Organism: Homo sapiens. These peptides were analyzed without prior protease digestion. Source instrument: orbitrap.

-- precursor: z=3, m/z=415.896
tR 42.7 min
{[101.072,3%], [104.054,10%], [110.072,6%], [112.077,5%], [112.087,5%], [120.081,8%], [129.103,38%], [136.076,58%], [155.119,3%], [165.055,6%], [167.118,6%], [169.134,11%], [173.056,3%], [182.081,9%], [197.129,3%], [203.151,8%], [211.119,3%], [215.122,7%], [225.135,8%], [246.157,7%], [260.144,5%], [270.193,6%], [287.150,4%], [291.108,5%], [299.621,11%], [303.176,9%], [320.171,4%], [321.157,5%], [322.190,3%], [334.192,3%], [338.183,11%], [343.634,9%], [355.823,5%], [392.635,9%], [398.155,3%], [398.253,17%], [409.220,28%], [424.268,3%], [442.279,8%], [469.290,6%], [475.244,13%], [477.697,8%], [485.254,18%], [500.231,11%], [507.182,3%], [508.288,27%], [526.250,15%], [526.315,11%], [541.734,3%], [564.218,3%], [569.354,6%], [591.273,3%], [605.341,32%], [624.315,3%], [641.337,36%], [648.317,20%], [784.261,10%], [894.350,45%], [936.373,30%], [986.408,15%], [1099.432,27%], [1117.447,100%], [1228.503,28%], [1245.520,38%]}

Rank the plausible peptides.
RIQAGDPVARY
Probability: 0.99

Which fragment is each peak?
immonium Q (101.07), immonium R-NH3 (112.09), immonium Y (136.08), y1 (182.08), b2 (270.19), y5^2 (303.18), y2-H2O (320.17), y2-NH3 (321.16), y2 (338.18), b3 (398.25), y3 (409.22), PVAR internal (424.27), b4 (469.29), y4 (508.29), b5 (526.32), y5 (605.34), b6-NH3 (624.32), b6 (641.34)

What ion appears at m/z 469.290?
The ion b4 accounts for m/z 469.290: the first 4 residues (RIQA), charge 1+.

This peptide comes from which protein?
DNA-directed RNA polymerases I, II, and III subunit RPABC1 (POLR2E, P19388), residues 172 to 182.